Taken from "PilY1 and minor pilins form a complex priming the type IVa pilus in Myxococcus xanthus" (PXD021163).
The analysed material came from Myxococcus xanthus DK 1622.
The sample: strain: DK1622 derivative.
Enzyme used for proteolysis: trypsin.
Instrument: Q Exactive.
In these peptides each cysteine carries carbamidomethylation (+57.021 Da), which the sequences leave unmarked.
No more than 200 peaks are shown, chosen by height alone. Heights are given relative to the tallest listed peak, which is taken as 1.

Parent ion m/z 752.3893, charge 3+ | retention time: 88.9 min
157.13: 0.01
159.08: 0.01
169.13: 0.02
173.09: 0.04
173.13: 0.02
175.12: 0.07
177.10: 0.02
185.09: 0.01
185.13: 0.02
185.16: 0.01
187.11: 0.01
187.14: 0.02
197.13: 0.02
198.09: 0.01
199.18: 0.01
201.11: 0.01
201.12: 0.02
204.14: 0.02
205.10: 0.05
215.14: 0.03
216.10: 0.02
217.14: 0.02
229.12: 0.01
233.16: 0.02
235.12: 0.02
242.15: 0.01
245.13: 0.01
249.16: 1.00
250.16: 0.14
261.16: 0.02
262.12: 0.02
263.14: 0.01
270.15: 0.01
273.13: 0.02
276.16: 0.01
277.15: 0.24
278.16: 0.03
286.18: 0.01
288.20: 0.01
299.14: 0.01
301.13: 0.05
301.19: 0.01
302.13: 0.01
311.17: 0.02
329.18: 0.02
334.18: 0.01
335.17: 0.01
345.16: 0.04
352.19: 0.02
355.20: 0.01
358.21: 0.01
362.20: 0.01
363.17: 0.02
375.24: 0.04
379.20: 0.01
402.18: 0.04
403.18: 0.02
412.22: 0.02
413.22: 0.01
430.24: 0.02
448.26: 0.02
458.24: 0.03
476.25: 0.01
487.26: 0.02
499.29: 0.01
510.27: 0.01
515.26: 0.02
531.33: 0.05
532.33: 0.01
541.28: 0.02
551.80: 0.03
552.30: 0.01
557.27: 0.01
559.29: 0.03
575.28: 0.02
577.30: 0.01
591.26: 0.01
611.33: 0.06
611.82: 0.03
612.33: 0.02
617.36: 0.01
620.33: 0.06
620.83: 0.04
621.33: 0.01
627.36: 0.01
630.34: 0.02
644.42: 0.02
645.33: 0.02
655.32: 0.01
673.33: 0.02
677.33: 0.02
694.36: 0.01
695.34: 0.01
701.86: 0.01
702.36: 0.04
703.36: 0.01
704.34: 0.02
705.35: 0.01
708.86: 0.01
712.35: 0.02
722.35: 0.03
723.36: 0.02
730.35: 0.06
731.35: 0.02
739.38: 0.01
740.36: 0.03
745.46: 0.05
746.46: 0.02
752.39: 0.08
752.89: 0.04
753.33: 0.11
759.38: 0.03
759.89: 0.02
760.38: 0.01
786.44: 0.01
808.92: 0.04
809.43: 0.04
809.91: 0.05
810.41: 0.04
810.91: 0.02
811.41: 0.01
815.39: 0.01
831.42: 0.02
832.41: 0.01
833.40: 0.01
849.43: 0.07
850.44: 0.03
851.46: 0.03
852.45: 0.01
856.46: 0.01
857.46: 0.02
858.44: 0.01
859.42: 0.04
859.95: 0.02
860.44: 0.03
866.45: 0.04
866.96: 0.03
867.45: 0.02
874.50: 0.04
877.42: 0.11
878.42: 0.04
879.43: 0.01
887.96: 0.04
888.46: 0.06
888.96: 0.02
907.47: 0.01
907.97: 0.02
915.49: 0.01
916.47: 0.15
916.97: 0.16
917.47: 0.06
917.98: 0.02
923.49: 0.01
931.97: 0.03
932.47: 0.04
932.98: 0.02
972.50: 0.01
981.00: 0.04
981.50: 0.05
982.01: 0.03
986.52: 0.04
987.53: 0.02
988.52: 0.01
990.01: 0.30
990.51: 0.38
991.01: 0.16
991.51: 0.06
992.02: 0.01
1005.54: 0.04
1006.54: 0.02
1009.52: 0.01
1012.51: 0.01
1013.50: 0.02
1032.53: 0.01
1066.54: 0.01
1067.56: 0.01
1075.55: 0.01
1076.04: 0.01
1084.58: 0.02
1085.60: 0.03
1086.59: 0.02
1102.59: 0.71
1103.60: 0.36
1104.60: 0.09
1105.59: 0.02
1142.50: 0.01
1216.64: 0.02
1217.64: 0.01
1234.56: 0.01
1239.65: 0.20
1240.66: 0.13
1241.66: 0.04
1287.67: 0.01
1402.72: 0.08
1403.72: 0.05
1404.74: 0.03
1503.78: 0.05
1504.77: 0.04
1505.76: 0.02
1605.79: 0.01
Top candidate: YIFGGTLTYHPMETLGVSLR
Confidence in the match: 99%
Chemical formula: C104H159N25O29S; Calculated monoisotopic mass: 2254.1456 Da; Error: +0.2 ppm; Matched intensity: 73%; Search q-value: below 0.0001; From protein: Outer membrane beta-barrel domain-containing protein (MXAN_2540, Q1D9B4); Precursor neutral mass: 2254.146 Da
Fragment ions:
  159.08 internal GT
  173.13 internal SL-CO
  175.12 y1
  177.10 internal FG-CO
  187.11 internal VS
  187.14 internal TL-CO
  197.13 internal TL-H2O
  198.09 internal GGT-H2O
  201.12 internal SL
  205.10 internal FG
  215.14 internal TL
  216.10 internal GGT
  233.16 internal IF-CO
  235.12 internal HP
  249.16 a2
  250.16 a2 M+1
  261.16 internal IF
  262.12 internal FGG
  273.13 internal YH-CO
  277.15 b2
  278.16 b2 M+1
  288.20 y2
  301.13 internal YH
  302.13 internal YH M+1
  329.18 internal GGTL
  358.21 y3-NH3
  363.17 internal FGGT
  375.24 y3
  402.18 internal TYH
  403.18 internal TYH M+1
  515.26 internal LTYH
  531.33 y5
  532.33 y5 M+1
  551.80 y10++
  552.30 y10++ M+1
  611.33 y11-H2O++
  611.82 y11-H2O++ M+1
  612.33 y11-H2O++ M+2
  620.33 y11++
  620.83 y11++ M+1
  621.33 y11++ M+2
  701.86 y12++
  745.46 y7
  746.46 y7 M+1
  752.39 p+++
  808.92 y14++
  809.43 y14++ M+1
  874.50 y8
  887.96 y16++
  888.46 y16++ M+1
  888.96 y16++ M+2
  907.47 y17-H2O++
  907.97 y17-NH3++
  916.47 y17++
  916.97 y17++ M+1
  917.47 y17++ M+2
  917.98 y17++ M+3
  931.97 b17-H2O++
  932.47 b17-H2O++ M+1
  932.98 b17-H2O++ M+2
  981.00 y18-H2O++
  981.50 y18-H2O++ M+1
  982.01 y18-H2O++ M+2
  988.52 y9-NH3
  990.01 y18++
  990.51 y18++ M+1
  991.01 y18++ M+2
  991.51 y18++ M+3
  1005.54 y9
  1006.54 y9 M+1
  1084.58 y10-H2O
  1102.59 y10
  1103.60 y10 M+1
  1104.60 y10 M+2
  1105.59 y10 M+3
  1239.65 y11
  1240.66 y11 M+1
  1241.66 y11 M+2
  1402.72 y12
  1403.72 y12 M+1
  1503.78 y13
  1504.77 y13 M+1
Apparently also in the isolation window: TALQNAASVSSLMLTTEAMVAERPKEEK, charge 4, m/z 752.14; its peaks: b2 173.09, y2 276.16, b3 286.18, y6 786.44, b9 856.46, y7 915.49, y8 986.52, y9 1085.60, y10 1216.64, y11 1287.67